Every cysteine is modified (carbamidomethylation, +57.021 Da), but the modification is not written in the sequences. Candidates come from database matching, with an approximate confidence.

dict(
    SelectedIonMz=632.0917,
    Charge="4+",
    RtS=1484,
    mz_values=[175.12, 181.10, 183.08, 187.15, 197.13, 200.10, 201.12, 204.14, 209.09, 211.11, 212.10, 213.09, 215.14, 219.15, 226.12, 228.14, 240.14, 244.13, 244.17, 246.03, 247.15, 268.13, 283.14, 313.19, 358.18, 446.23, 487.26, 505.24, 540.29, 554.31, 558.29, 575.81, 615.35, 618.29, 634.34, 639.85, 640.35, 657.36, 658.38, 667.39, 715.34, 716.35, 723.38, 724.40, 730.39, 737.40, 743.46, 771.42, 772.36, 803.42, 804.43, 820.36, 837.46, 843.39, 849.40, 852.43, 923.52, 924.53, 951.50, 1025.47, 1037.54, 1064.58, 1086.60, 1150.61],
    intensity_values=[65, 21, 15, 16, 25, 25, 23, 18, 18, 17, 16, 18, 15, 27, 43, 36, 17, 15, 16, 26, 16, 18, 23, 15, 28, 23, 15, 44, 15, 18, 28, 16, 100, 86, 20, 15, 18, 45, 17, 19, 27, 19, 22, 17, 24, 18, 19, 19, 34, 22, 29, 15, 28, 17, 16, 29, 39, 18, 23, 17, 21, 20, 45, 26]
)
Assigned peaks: 615.35: y6; 743.46: y7; 1150.61: y10; 575.81: y10(2+); 639.85: y11(2+); 558.29: b5; 657.36: b6; 804.43: b7; 1086.60: y10-CH4SO; 803.42: y14-NH3(2+); 226.12: b2-NH3; 540.29: b5-H2O; 283.14: internal PGQ; 640.35: y11(2+) M+1
Assignment: NKESVVFVQTDKPM(+15.99)YKPGQSVK
Reliability: highly likely
Modified residues: oxidation on M14; Chemical formula: C112H181N29O35S; Monoisotopic mass: 2524.2996 Da; Mass error: +15.1 ppm; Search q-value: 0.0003; Neutral mass: 2524.338 Da

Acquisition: Species listed for the study: Rattus norvegicus and Cavia porcellus. Recorded for this sample: run type: fraction series; material: cochlea (whole tissue); health: healthy; extract: SDS-PAGE in-gel trypsin digest; fraction: gel slice 2. Digestion: trypsin. Fragment spectra were generated by HCD and measured on Q Exactive.